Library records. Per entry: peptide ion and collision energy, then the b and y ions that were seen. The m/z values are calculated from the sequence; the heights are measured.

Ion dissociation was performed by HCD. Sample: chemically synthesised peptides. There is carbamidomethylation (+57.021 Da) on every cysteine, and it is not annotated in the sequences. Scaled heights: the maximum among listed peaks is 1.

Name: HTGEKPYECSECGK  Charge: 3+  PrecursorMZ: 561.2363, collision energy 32
147.113|0.77[y1] 204.134|0.47[y2] 239.114|0.66[b2] 364.165|0.41[y3] 553.273|0.36[b5]
565.218|0.48[y9++] 629.266|0.32[y10++] 722.298|0.39[y12++] 740.270|0.60[y6] 772.821|0.99[y13++]
869.313|0.69[y7] 1032.376|0.39[y8] 1129.429|1.00[y9]

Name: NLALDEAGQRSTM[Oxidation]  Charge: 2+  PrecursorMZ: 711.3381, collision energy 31
166.053|0.14[y1] 228.134|1.00[b2] 267.101|0.05[y2] 299.171|0.76[b3] 354.133|0.01[y3]
412.255|0.05[b4] 505.714|0.01[y9++] 510.234|0.11[y4] 527.282|0.03[b5] 562.256|0.02[y10++]
597.775|0.01[y11++] 638.293|0.07[y5] 654.317|0.01[y12++] 656.325|0.02[b6] 695.314|0.40[y6]
727.362|0.01[b7] 766.351|0.34[y7] 895.394|0.25[y8] 912.442|0.01[b9] 1010.421|0.56[y9]
1068.543|0.05[b10] 1123.505|0.42[y10] 1155.575|0.02[b11] 1194.542|0.36[y11] 1256.623|0.03[b12]